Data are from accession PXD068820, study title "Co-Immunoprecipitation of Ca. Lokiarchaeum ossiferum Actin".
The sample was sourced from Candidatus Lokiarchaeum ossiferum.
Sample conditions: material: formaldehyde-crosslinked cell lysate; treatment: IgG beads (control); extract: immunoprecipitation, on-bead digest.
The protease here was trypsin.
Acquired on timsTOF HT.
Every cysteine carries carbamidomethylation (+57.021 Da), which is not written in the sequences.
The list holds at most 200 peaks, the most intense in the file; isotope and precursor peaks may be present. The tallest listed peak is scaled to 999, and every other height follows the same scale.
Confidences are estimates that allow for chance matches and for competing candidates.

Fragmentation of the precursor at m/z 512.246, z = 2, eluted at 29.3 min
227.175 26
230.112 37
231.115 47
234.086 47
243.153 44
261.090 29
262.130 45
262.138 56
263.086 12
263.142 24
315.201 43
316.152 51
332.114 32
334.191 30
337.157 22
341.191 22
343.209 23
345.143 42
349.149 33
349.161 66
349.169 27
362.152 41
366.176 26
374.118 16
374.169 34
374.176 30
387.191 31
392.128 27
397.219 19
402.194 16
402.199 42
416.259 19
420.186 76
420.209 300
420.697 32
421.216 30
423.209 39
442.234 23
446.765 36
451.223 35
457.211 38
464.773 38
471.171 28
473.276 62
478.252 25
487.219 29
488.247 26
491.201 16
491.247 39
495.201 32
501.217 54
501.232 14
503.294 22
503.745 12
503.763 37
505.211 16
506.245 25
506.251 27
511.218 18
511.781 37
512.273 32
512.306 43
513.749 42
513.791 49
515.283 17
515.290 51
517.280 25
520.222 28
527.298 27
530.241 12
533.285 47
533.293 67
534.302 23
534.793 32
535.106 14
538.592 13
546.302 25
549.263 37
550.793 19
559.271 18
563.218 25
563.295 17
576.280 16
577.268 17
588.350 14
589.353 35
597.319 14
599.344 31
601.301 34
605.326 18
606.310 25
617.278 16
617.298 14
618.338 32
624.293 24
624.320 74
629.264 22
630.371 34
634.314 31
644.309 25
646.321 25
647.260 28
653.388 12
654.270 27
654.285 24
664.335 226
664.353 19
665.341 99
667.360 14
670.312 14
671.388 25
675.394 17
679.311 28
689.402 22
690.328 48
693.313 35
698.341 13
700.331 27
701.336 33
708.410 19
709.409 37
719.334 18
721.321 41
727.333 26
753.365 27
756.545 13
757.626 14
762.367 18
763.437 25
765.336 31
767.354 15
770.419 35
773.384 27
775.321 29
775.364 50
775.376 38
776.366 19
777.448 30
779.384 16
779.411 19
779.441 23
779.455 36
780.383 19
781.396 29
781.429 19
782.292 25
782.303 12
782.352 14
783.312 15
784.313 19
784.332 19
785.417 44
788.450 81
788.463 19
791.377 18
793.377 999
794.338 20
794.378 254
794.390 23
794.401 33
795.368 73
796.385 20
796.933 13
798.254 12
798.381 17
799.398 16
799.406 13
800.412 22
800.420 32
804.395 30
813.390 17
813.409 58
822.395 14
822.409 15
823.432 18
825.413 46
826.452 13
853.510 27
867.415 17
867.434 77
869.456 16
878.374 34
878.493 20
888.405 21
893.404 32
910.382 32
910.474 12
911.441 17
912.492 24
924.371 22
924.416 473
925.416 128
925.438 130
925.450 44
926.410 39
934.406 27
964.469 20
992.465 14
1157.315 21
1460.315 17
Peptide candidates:
* VMEMIASDK (99%)
Explained intensity: 38%
Cleavages seen: 7 of 8
Neutral mass: 1022.477 Da
Residues the ladder does not order: D8-K9
Annotated peaks:
| m/z | ion |
|---|---|
| 231.12 | b2 |
| 261.09 | int(ME) |
| 262.14 | y2 |
| 263.14 | y2 M+1 |
| 349.17 | y3 |
| 374.12 | int(MEM-H2O) |
| 374.18 | int(EMI) |
| 392.13 | int(MEM) |
| 402.20 | y4-H2O |
| 420.21 | y4 |
| 421.22 | y4 M+1 |
| 491.20 | b4 |
| 505.21 | int(MEMI) |
| 515.29 | y5-H2O |
| 533.29 | y5 |
| 646.32 | y6-H2O |
| 664.34 | y6 |
| 665.34 | y6 M+1 |
| 775.36 | y7-H2O |
| 776.37 | y7-H2O M+1 |
| 793.38 | y7 |
| 794.38 | y7 M+1 |
| 924.42 | y8 |
| 925.42 | y8 M+1 |